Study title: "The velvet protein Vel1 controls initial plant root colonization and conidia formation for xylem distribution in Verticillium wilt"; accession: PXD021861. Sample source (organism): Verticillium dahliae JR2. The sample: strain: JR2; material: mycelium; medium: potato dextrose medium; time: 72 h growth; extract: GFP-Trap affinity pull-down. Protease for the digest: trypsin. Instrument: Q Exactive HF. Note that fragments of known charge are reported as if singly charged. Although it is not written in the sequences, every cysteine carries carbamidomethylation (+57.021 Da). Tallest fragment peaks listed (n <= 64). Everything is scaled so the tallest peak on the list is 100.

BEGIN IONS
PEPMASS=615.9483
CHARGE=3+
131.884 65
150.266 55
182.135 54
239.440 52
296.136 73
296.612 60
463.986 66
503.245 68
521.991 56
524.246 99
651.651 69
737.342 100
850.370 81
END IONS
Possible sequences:
1. SAHVEPDNTGTAVSM[Oxidation]ADK 0.60
2. anything else 0.40
Measured neutral mass: 1844.823 Da
Matched peaks:
b3 296.136
y5-CH4SO 503.245
b5 524.246
y7 737.342
b8 850.370